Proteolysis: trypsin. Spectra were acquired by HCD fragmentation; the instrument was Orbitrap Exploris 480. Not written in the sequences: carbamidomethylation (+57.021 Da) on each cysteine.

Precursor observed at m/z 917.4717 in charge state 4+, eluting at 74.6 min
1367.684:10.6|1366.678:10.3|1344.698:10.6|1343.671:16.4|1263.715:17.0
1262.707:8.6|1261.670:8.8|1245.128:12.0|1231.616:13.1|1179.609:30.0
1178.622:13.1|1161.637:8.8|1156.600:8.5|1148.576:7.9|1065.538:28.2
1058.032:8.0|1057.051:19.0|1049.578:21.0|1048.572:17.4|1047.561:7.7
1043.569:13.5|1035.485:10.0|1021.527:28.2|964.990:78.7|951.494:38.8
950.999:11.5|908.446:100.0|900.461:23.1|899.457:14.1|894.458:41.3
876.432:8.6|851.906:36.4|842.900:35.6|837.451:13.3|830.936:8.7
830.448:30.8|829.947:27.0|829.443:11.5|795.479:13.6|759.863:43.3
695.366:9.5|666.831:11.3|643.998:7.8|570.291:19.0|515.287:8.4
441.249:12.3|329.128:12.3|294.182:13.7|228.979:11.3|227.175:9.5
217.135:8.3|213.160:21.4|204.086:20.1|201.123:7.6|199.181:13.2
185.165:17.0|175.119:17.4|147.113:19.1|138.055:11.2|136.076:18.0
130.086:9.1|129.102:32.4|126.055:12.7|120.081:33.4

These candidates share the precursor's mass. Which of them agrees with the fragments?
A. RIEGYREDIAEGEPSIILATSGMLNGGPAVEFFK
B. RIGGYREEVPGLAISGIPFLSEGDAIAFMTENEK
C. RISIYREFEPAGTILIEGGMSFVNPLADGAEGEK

A
The b and y ion matches total 18 for A, 1 for B and 2 for C.

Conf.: almost certain, 99%
Marked peaks: y1 = 147.113; y2 = 294.182; y3 = 441.249; y4 = 570.291; y7 = 837.451; y9 = 951.494; y10 = 1065.538; y11 = 1178.622; y13 = 1366.678; b11^2 = 666.831; b13^2 = 759.863; b15^2 = 851.906; b16^2 = 908.446; b17^2 = 964.990; b18^2 = 1021.527; b19^2 = 1057.051; b22^2 = 1179.609; b23^2 = 1245.128; y1-H2O = 129.102; y1-NH3 = 130.086; b15-H2O^2 = 842.900; internal II-CO = 199.181; internal SI = 201.123; internal II = 227.175; immonium F = 120.081; immonium Y = 136.076; y13 13C = 1367.684